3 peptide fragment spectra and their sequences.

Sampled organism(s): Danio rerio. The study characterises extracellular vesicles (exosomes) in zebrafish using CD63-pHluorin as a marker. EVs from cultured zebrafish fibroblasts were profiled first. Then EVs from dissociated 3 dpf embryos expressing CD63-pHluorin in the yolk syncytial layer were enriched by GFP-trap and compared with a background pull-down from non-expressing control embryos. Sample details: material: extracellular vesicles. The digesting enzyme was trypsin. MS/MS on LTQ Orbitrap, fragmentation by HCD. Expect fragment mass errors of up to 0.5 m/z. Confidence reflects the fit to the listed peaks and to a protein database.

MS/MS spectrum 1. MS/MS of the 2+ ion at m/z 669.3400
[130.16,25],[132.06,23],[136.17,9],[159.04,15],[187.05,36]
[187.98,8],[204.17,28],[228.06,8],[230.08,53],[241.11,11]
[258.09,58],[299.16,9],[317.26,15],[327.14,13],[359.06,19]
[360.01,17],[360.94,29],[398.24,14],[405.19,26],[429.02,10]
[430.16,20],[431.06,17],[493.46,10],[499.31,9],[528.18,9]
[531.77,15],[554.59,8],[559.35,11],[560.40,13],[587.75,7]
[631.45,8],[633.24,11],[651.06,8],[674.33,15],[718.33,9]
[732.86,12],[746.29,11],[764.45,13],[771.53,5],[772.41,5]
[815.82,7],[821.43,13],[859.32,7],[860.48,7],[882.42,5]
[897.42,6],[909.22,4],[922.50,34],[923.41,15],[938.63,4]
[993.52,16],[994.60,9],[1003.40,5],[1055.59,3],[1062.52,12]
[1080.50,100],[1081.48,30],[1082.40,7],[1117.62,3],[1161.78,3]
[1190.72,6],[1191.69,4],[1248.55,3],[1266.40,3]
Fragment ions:
  1080.50 y10
  258.09 b2
  230.08 a2
  187.05 y2-17
  922.50 y8
  1081.48 y10 M+1
  204.17 y2
  130.16 y1-17
  430.16 y4
  993.52 y9
  923.41 y8 M+1
  531.77 y10-18^2
  159.04 immonium W
  317.26 y3
  674.33 y6
  398.24 b4-18
  821.43 y7
  327.14 b3-18
  1062.52 y10-18
  559.35 y5
  241.11 b2-17
  499.31 b5-18
  299.16 y3-18
  994.60 y9 M+1
  1003.40 b9-18
  1248.55 y11-18
Top hit: AWSATFDELIGK
Confidence: confident
Chemical formula: C62H92N14O19; Calculated mass: 1336.6663 Da; Error: -0.6 ppm

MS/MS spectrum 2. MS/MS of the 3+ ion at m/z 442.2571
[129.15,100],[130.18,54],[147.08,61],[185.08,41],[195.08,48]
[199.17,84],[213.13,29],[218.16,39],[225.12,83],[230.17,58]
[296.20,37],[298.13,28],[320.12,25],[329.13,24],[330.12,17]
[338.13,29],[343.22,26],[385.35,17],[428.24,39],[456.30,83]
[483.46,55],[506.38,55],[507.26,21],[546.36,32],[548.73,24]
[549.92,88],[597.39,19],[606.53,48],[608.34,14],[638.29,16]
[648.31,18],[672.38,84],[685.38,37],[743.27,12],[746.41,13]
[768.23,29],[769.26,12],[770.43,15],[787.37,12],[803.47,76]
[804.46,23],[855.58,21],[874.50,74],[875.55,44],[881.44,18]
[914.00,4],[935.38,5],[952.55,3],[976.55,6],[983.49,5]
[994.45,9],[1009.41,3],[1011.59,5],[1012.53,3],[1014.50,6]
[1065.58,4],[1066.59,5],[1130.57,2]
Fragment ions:
  129.15 y1-18
  549.92 y11^2
  199.17 a2
  803.47 y8
  874.50 y9
  147.08 y1
  506.38 y10^2
  606.53 y12^2
  875.55 y9 M+1
  218.16 y2
  296.20 b3-18
  546.36 y5
  338.13 y10^3
  804.46 y8 M+1
  597.39 y12-18^2
  648.31 b7-18
  746.41 y7
  994.45 b10
  976.55 b10-18
  1011.59 y10
  1012.53 y10 M+1
Top hit: LISHAGSLTNLAK
Confidence: confident
Chemical formula: C58H101N17O18; Calculated mass: 1323.7510 Da; Error: -1.2 ppm; Organism: Danio rerio

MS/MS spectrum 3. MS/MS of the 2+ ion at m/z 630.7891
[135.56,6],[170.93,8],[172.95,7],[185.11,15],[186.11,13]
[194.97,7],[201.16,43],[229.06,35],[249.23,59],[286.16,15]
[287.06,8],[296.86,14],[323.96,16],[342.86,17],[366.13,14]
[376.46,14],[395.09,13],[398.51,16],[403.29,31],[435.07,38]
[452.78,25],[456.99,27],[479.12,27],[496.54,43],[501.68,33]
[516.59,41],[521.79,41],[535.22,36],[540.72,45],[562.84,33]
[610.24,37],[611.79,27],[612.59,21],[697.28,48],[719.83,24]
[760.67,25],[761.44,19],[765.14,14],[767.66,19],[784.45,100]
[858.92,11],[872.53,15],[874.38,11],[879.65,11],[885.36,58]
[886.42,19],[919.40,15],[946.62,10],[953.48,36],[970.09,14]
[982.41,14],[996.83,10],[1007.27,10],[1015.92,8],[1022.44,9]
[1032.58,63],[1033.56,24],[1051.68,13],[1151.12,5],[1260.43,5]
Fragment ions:
  784.45 y8
  1032.58 y10
  885.36 y9
  697.28 y7
  201.16 a2
  516.59 y10^2
  610.24 y6
  229.06 b2
  1033.56 y10 M+1
  886.42 y9 M+1
Top hit: EVFTSSSSSSSR
Confidence: probable
Chemical formula: C50H81N15O23; Calculated mass: 1259.5630 Da; Error: +0.5 ppm; Organism: Homo sapiens